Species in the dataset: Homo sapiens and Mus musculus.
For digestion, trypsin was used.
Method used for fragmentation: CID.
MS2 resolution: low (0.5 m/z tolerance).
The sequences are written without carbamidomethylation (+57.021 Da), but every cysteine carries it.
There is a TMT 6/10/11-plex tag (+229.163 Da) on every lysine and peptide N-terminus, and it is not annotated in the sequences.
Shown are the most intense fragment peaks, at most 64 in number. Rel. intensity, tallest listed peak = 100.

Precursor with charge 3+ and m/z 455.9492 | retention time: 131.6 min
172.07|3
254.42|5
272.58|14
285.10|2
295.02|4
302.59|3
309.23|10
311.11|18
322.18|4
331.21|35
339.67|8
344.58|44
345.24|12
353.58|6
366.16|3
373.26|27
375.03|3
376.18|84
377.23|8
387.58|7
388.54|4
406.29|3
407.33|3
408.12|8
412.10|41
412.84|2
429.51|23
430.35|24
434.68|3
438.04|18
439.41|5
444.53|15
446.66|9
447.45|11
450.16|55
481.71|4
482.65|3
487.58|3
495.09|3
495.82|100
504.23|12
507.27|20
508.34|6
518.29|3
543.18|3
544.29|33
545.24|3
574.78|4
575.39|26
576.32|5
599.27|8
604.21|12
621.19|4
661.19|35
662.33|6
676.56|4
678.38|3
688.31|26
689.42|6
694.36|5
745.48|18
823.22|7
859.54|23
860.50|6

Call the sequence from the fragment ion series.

In neutral form, the 3+ precursor at m/z 455.9492 has a mass of 1364.826 Da.

y ladder, read from the C-terminal end, beginning with water plus a proton (19.018):
y1 376.18: +357.16 = K(+229.16)
y2 507.27: +131.09 = M
y4 678.38: +171.11 = a gap (could be G + N, in either order)
From the final y ion to the full peptide (MH+): 687.45 = a gap (could be K(+229.16) + T, after taking off the terminal +229.16, in either order)

With a proton (1.007) as the starting point, the b ladder from the N-terminus reads:
b(n) 575.39: +574.38 = an open gap
b(n) 688.31: +112.92 = L/I
b(n) 745.48: +57.17 = G
b(n) 859.54: +114.06 = N
Spacing between the final b ion and MH+ minus water: 488.28 = a gap (could be K(+229.16) + M, in either order)

Result: <gap 574.38>LGNMK, incomplete where a mass is shown. Any L could be I.

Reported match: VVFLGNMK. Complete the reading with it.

574.38 Da is [+229.1629]-VVF, whose residues add up to 574.368.
Peptide mass: 1364.826 Da (calculated).

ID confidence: 0.98
Interpreted peaks: [(311.11, "y3++"), (339.67, "y4++"), (344.58, "b4++"), (373.26, "b5++"), (376.18, "y1+"), (377.23, "y1+ M+1"), (430.35, "b6++"), (450.16, "prec-H2O+++"), (495.82, "b7++"), (507.27, "y2+"), (508.34, "y2+ M+1"), (575.39, "b3+"), (576.32, "b3+ M+1"), (678.38, "y4+"), (688.31, "b4+"), (689.42, "b4+ M+1"), (745.48, "b5+"), (859.54, "b6+"), (860.50, "b6+ M+1")]